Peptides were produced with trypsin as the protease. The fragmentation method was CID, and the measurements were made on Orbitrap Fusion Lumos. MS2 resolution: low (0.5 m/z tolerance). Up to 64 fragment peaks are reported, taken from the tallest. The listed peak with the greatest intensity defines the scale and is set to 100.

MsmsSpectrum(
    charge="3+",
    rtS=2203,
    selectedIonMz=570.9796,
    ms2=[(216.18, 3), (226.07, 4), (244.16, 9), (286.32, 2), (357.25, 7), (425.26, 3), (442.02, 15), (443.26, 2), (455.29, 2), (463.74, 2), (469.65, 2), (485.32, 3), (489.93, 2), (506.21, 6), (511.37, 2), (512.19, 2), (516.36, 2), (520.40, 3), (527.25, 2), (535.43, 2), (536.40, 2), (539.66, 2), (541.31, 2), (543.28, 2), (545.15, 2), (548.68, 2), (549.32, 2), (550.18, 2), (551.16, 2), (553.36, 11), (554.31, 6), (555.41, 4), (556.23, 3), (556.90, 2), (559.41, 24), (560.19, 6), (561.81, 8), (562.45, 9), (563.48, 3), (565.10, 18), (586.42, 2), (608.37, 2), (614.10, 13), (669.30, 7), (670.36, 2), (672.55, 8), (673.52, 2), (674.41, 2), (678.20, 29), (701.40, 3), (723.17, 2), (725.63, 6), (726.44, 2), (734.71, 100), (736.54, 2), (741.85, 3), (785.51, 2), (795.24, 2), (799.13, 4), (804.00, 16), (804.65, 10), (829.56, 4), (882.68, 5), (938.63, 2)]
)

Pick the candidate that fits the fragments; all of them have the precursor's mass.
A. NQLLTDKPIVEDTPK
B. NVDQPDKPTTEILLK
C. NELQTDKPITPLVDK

C, NELQTDKPITPLVDK. How many b and y ions does each candidate match? 8 for A, 6 for B and 20 for C.

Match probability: 99%
Peak assignments: 734.71 = y13^2, 678.20 = y12^2, 565.10 = precursor-H2O^3, 442.02 = y8^2, 614.10 = y11^2, 553.36 = y5-H2O, 244.16 = b2, 672.55 = y6, 357.25 = b3, 882.68 = y8, 829.56 = b7, 799.13 = y14^2, 485.32 = b4, 701.40 = b6, 520.40 = b9^2, 216.18 = a2, 286.32 = y5^2, 673.52 = y6+i